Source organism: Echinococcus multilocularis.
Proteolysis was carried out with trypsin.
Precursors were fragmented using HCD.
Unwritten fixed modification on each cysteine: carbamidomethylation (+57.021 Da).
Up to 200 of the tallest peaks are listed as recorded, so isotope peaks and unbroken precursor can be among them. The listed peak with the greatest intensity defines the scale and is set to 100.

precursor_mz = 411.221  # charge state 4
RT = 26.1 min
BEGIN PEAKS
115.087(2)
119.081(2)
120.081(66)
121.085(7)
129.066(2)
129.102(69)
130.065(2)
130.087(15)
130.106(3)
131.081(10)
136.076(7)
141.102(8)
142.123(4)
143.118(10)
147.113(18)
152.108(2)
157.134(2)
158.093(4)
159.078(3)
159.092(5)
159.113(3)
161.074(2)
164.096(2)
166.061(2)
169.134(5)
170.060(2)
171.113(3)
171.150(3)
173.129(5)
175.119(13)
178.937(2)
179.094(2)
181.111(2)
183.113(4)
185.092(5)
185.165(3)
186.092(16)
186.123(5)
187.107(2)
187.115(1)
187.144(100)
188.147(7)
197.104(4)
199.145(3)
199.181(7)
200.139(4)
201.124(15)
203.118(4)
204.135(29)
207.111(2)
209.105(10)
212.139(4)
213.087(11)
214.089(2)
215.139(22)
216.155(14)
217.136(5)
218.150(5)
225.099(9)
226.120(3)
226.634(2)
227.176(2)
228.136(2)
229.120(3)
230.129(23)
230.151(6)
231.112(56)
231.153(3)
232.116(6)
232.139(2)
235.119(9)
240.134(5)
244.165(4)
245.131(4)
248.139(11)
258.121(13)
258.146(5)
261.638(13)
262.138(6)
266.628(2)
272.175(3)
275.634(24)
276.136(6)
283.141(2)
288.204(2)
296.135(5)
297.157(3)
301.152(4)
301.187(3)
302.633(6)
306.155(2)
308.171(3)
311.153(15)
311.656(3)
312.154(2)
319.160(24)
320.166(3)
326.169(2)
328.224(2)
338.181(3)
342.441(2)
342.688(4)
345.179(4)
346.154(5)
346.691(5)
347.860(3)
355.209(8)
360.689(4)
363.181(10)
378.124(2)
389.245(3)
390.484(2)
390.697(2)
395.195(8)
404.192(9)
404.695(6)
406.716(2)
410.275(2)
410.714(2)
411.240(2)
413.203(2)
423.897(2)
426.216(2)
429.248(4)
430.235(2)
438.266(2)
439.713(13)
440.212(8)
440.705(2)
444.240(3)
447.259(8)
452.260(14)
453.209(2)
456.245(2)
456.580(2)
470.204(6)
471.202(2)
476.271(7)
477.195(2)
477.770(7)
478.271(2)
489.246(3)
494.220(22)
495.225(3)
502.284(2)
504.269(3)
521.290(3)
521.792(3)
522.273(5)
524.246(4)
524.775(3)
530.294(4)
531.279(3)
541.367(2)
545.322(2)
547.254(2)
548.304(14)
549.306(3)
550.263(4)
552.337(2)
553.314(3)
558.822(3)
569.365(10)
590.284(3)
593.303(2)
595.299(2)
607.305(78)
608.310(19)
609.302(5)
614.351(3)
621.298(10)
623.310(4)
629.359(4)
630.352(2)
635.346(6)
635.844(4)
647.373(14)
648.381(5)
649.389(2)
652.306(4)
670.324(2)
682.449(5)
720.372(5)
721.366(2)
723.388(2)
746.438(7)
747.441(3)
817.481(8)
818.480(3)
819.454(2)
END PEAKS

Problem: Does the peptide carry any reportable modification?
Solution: No modification to report.

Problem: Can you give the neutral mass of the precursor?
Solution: The neutral mass is 1640.855 Da, from (m/z − 1.00728) × 4.

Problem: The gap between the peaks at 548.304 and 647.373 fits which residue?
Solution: The gap equals 99.069 and corresponds to valine (V), which has a residue mass of 99.068.

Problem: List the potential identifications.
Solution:
1. QFPDLSHAVVTKDGK | near certain, 99%

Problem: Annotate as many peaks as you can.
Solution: 120.081 (Imm-F), 121.085 (Imm-F M+1), 129.102 (y1-H2O+), 130.087 (y1-NH3+), 130.106 (y1-H2O+ M+1), 147.113 (y1+), 186.123 (y2-H2O+), 187.107 (y2-NH3+), 204.135 (y2+), 248.139 (a2+), 258.121 (b2-H2O+), 296.135 (SHA internal), 301.152 (y3-H2O+), 308.171 (HAV internal), 319.160 (y3+), 320.166 (y3+ M+1), 326.169 (PDL internal), 338.181 (LSH internal), 342.441 (y13++++), 342.688 (y13++++ M+1), 345.179 (TKD internal), 347.860 (y10+++), 404.192 (b7-H2O++), 404.695 (b7-H2O++ M+1), 406.716 (precursor-H2O++++), 413.203 (b7++), 423.897 (y12+++), 429.248 (y4-H2O+), 430.235 (y4-NH3+), 439.713 (b8-H2O++), 440.212 (b8-H2O++ M+1), 447.259 (y4+), 453.209 (DLSH internal), 456.245 (y13+++), 456.580 (y13+++ M+1), 470.204 (b4-H2O+), 477.770 (y9++), 478.271 (y9++ M+1), 489.246 (b9-H2O++), 521.290 (y10++), 521.792 (y10++ M+1), 530.294 (y5-H2O+), 531.279 (y5-NH3+), 548.304 (y5+), 549.306 (y5+ M+1), 550.263 (PDLSH internal), 621.298 (PDLSHA internal), 629.359 (y6-H2O+), 630.352 (y6-NH3+), 635.346 (y12++), 635.844 (y12++ M+1), 647.373 (y6+), 648.381 (y6+ M+1), 649.389 (y6+ M+2), 670.324 (b6-H2O+), 746.438 (y7+), 747.441 (y7+ M+1), 817.481 (y8+), 818.480 (y8+ M+1)
Likely interfering peptide: TILMMGR, charge 2, m/z 411.22; its peaks: 175.119 (y1+), 215.139 (b2+), 232.139 (y2+), 328.224 (b3+), 363.181 (y3+), 494.220 (y4+), 607.305 (y5+)